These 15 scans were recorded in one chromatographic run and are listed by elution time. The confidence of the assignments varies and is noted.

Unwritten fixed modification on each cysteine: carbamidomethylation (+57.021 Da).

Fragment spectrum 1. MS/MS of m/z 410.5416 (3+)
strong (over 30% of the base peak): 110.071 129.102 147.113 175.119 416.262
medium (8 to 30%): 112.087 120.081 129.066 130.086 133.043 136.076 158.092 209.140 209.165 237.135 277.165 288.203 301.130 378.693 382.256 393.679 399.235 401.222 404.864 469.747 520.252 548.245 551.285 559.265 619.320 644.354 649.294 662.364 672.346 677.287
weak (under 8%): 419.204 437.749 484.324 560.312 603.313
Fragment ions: 110.07 (imm(H)), 112.09 (imm(R-17)), 120.08 (imm(F)), 158.09 (y1-17), 175.12 (y1), 277.17 (y4^2), 288.20 (y2), 399.24 (y3-17), 404.86 (parent-17^3), 416.26 (y3), 419.20 (b3), 520.25 (a4), 548.25 (b4), 649.29 (a5), 677.29 (b5)
ID: FRDEEHQLR
Confidence in the match: 90%

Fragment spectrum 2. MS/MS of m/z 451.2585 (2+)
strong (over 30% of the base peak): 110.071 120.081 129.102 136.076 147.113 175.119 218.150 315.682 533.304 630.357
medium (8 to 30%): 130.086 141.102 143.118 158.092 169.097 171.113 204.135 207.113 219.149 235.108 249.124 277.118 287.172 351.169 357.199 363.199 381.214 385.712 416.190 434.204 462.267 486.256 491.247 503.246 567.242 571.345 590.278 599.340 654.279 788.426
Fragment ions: 143.12 (a2), 158.09 (y1-17), 171.11 (b2), 175.12 (y1), 315.68 (y6^2), 357.20 (y7-18^2), 363.20 (y3), 385.71 (y8-18^2), 462.27 (y4), 533.30 (y5), 630.36 (y6), 788.43 (y8)
ID: IGTPAVTSR
Confidence in the match: 99%
Apparently also in the isolation window: KVEELVSSEM[+15.9949]GK [z=3] - 147.11 (y1), 204.14 (y2), 351.17 (y3), 486.26 (b4), 567.24 (y5), 599.34 (b5), 654.28 (y6)

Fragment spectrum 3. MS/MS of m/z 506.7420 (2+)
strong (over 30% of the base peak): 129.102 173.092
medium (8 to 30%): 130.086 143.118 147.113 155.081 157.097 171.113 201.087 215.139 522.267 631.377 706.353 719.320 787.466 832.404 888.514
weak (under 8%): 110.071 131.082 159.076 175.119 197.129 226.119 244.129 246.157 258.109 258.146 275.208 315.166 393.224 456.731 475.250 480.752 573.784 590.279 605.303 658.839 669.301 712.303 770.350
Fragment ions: 175.12 (y1), 215.14 (a2), 246.16 (y2), 393.22 (y3), 522.27 (y4), 605.30 (y5-64), 669.30 (y5), 706.35 (y6-64), 770.35 (y6)
ID: ELTM[+15.9949]EFAR
Confidence in the match: 90%
Apparently also in the isolation window: AEGIADKLEDQAEK [z=3] - 147.11 (y1), 201.09 (b2), 258.11 (b3), 475.25 (y4), 590.28 (y5), 719.32 (y6), 832.40 (y7)

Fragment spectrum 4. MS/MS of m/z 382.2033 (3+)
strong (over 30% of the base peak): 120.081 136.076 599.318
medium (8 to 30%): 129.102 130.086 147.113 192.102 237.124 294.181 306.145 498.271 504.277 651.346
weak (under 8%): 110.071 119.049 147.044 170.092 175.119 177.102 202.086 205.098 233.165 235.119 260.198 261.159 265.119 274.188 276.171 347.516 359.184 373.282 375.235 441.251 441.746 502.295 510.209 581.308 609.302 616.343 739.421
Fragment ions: 110.07 (imm(H)), 120.08 (imm(F)), 129.10 (y1-18), 130.09 (y1-17), 147.11 (y1), 260.20 (y2), 373.28 (y3), 441.75 (y7-17^2)
ID: NMQNFHLLK
Confidence in the match: 90%

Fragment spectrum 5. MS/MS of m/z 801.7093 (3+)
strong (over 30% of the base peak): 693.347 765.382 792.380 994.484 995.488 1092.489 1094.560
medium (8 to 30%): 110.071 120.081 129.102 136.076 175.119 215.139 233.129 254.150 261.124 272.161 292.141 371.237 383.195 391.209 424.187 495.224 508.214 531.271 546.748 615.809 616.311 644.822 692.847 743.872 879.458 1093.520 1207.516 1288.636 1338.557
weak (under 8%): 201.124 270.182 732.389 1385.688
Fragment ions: 110.07 (imm(H)), 129.10 (a2), 136.08 (imm(Y)), 175.12 (y1), 254.15 (internal-GIT-18), 270.18 (b3), 272.16 (internal-GIT), 371.24 (y3), 383.20 (y6^2), 424.19 (internal-PYY), 495.22 (internal-PYYA), 531.27 (y4), 546.75 (y9^2), 765.38 (y6), 1092.49 (y9), 1207.52 (y10), 1338.56 (y11)
ID: VGITPYYASLMDPDDPHCPVR
Confidence in the match: 90%

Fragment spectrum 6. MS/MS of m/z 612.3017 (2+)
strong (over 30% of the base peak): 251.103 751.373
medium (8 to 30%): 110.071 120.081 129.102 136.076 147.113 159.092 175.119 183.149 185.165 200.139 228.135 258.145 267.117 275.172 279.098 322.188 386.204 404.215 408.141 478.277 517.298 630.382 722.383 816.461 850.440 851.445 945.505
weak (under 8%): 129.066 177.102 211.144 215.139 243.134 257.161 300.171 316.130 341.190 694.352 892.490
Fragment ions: 129.10 (y1-18), 136.08 (imm(Y)), 147.11 (y1), 159.09 (imm(W)), 215.14 (internal-LE-28), 243.13 (internal-LE), 251.10 (a2), 257.16 (y2-18), 258.15 (y2-17), 275.17 (y2), 279.10 (b2), 300.17 (internal-WI), 316.13 (internal-EW), 386.20 (y3-18), 404.22 (y3), 408.14 (b3), 517.30 (y4), 630.38 (y5), 816.46 (y6), 945.51 (y7)
ID: DYEWILEQK
Confidence in the match: 99%

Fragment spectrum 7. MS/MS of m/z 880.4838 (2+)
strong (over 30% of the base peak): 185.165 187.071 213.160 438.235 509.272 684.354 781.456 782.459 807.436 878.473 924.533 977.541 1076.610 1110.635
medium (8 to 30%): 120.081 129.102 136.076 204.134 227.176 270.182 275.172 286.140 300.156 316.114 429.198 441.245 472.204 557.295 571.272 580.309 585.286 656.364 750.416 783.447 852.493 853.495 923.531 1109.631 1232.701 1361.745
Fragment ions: 129.10 (y1-18), 136.08 (imm(Y)), 187.07 (internal-EG), 204.13 (y2), 227.18 (b2), 270.18 (internal-AVV), 275.17 (y3), 316.11 (internal-EEG), 438.24 (y4), 509.27 (y5), 580.31 (y6), 656.36 (a7), 684.35 (b7), 750.42 (y8), 807.44 (y9), 878.47 (y10), 977.54 (y11), 1076.61 (y12)
ID: ILAEEGAVVAGGLAAYAGK
Confidence in the match: 99%

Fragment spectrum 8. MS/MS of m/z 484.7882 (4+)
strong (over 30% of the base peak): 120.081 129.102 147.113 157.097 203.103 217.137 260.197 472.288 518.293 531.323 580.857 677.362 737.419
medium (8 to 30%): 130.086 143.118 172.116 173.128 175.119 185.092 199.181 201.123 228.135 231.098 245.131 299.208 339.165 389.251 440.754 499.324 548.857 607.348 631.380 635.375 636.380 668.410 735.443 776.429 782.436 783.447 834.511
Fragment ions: 120.08 (imm(F)), 129.10 (y1-18), 130.09 (y1-17), 147.11 (y1), 228.14 (internal-GGL), 499.32 (y10-64^2), 531.32 (y10^2), 548.86 (y11-64^2), 580.86 (y11^2), 607.35 (y5), 677.36 (b7), 735.44 (y6), 776.43 (b8), 834.51 (y7)
ID: GSFKVSAVVGGLVKTIM[+15.9949]VK
Confidence in the match: 90%

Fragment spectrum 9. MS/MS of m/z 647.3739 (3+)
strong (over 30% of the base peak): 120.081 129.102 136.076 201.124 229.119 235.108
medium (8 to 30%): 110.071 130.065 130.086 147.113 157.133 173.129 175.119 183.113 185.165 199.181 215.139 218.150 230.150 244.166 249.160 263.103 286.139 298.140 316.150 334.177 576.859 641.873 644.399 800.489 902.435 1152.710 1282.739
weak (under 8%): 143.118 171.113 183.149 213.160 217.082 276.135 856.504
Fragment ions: 129.10 (y1-18), 130.09 (y1-17), 147.11 (y1), 201.12 (a2), 218.15 (y2), 229.12 (b2), 298.14 (b3-18), 316.15 (b3), 641.87 (y13^2), 644.40 (y6), 800.49 (y8), 856.50 (y17^2), 1282.74 (y13)
ID: LDSLTKPQGSLGVLEALAK
Confidence in the match: 90%

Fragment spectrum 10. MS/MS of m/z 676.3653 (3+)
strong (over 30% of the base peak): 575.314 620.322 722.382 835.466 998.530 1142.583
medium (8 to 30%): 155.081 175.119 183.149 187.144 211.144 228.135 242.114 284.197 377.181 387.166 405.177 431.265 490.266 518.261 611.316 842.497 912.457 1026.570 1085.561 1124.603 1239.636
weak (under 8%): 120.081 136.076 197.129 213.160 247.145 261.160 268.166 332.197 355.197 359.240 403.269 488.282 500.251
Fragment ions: 120.08 (imm(F)), 187.14 (a2), 197.13 (b2-18), 1026.57 (y8)
ID: LTETDLNTITFFTLNRK
Confidence in the match: 60%
Apparently also in the isolation window: LPGSYLFSEIAR [z=2] - 175.12 (y1), 211.14 (b2), 268.17 (b3), 355.20 (b4), 359.24 (y3), 488.28 (y4), 518.26 (b5), 575.31 (y5), 722.38 (y6), 835.47 (y7), 998.53 (y8), 1085.56 (y9), 1142.58 (y10), 1239.64 (y11)

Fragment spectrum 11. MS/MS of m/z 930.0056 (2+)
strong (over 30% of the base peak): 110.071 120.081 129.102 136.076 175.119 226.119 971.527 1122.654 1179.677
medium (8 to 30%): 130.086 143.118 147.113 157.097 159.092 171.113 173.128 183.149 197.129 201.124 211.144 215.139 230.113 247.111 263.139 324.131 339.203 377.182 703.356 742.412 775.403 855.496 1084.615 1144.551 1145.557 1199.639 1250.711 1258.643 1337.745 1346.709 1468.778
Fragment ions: 120.08 (imm(F)), 143.12 (a2), 171.11 (b2), 175.12 (y1), 775.40 (b7), 971.53 (y10), 1199.64 (y12), 1337.75 (b13-18), 1346.71 (y13)
ID: LGITQFDIPVGTLSGGQR
Confidence in the match: 90%
Apparently also in the isolation window: VYNFSAGPAVLPEEVLR [z=2] - 263.14 (b2), 377.18 (b3), 742.41 (y6), 855.50 (y7), 1122.65 (y10), 1179.68 (y11), 1250.71 (y12)

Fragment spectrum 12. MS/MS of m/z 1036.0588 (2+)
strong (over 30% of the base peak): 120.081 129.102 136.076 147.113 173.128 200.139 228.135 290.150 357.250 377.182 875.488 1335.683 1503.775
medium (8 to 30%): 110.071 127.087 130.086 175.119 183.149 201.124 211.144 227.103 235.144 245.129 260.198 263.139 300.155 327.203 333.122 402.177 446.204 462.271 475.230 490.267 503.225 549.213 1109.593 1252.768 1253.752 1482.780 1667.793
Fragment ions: 129.10 (y1-18), 130.09 (y1-17), 136.08 (imm(Y)), 147.11 (y1), 235.14 (a2), 245.13 (b2-18), 260.20 (y2), 263.14 (b2), 327.20 (internal-VNI), 357.25 (y3), 377.18 (b3), 462.27 (a4), 490.27 (b4), 1482.78 (y13)
ID: YVNIVNDLEEQGLNIPIK
Confidence in the match: 90%

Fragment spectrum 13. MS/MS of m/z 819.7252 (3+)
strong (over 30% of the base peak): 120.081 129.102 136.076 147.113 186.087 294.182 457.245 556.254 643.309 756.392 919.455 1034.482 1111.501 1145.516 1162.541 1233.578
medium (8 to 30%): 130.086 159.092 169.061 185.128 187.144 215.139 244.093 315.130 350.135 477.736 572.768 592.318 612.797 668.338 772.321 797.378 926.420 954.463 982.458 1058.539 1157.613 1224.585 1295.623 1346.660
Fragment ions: 120.08 (imm(F)), 129.10 (y1-18), 130.09 (y1-17), 136.08 (imm(Y)), 147.11 (y1), 169.06 (b2-17), 185.13 (internal-LA), 186.09 (b2), 244.09 (internal-QD), 294.18 (y2), 315.13 (b3), 350.14 (internal-GEY), 457.25 (y3), 556.25 (b10^2), 572.77 (y9-18^2), 612.80 (b11^2), 643.31 (y5), 756.39 (y6), 772.32 (b7), 919.46 (y7), 954.46 (a9), 982.46 (b9), 1034.48 (y8), 1111.50 (b10), 1145.52 (y9-17), 1162.54 (y9), 1224.59 (b11), 1233.58 (y10), 1295.62 (b12), 1346.66 (y11)
ID: GQEEGRDPLELAQDYIGEYFK
Confidence in the match: 99%

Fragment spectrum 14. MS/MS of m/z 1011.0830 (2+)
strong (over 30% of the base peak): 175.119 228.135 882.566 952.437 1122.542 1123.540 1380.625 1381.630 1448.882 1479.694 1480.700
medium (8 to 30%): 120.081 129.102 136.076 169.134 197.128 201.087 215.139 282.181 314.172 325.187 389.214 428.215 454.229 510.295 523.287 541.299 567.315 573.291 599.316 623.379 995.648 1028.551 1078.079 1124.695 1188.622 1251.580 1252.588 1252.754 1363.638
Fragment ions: 129.10 (y1-18), 282.18 (b3-18), 325.19 (internal-PVQ), 454.23 (internal-PVQE), 510.30 (internal-PVALE), 567.32 (internal-PVQEI), 573.29 (b6), 623.38 (internal-PVALEI), 882.57 (y8), 995.65 (y9), 1124.70 (y10), 1252.75 (y11), 1448.88 (y13)
ID: VSLTGDPVQEIPVALEILK
Confidence in the match: 90%
Apparently also in the isolation window: EALNIVEEGIATFEDVDR [z=2] - 175.12 (y1), 201.09 (b2), 314.17 (b3), 389.21 (y3), 428.22 (b4), 541.30 (b5), 952.44 (y8), 1122.54 (y10), 1251.58 (y11), 1380.63 (y12), 1479.69 (y13)

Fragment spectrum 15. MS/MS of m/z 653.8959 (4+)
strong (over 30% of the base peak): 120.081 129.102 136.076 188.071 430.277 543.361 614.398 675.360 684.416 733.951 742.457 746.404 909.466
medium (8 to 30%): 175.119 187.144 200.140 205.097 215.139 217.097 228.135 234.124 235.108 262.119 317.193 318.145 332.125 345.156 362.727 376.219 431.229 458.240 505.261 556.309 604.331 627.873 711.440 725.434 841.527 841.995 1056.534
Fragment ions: 120.08 (imm(F)), 175.12 (y1), 187.14 (internal-TL-28), 200.14 (internal-KA), 215.14 (internal-TL), 217.10 (internal-FS-18), 228.14 (internal-VQ), 235.11 (internal-FS), 317.19 (y3), 430.28 (y4), 543.36 (y5), 614.40 (y6), 627.87 (b12^2), 684.42 (b13^2), 711.44 (b7), 725.43 (y7-17), 733.95 (b14^2), 742.46 (y7), 841.53 (y8), 842.00 (b16-18^2)
ID: VLKAEGIKTNVTLVFSAVQALLAAR
Confidence in the match: 90%
Apparently also in the isolation window: NFTIPGYIFYAAVESAAK [z=3] - 262.12 (b2), 376.22 (y4), 505.26 (y5), 604.33 (y6), 746.40 (y8), 909.47 (y9), 1056.53 (y10)

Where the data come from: Protease used: trypsin. Fragmentation: HCD; instrument: Orbitrap Exploris 480.